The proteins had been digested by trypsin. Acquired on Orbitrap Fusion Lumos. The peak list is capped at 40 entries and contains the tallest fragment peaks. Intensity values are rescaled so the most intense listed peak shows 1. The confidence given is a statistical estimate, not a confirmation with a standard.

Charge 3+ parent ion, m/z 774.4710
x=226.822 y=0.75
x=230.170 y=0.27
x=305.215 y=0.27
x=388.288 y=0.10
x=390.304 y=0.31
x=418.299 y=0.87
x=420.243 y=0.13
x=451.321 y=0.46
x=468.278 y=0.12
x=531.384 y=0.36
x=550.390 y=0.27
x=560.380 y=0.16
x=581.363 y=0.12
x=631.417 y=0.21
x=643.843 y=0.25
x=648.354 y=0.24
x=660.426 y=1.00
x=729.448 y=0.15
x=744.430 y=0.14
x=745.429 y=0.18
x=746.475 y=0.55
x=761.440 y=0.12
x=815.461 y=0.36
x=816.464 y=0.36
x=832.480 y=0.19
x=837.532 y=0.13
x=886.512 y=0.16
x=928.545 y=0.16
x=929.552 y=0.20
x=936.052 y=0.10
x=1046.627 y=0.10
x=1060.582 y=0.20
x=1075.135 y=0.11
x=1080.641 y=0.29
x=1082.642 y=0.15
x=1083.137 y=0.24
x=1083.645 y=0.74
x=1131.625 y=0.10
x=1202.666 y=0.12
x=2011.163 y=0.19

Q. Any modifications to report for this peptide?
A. Yes, list a TMTpro tag on the N-terminus, a TMTpro tag on K11 and a TMTpro tag on K13.

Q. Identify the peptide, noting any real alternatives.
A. [+304.2071]-DIDLALDAAHK[+304.2071]VK[+304.2071]
Probability correct: 99%

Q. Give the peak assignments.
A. 451.321 y1, 550.390 y2, 305.215 cleaved tag, 648.354 b3, 631.417 y6++, 1060.582 b7, 832.480 b5, 886.512 b11++, 560.380 y4++, 420.243 b1, 837.532 y10++, 1202.666 b9, 761.440 b4, 1131.625 b8, 936.052 b12++

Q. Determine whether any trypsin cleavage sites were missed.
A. Missed after K11; count 1.

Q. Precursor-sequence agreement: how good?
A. Computed m/z 774.4718, giving -1.1 ppm error.

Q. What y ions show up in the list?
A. y1, y2, y4, y6 and y10.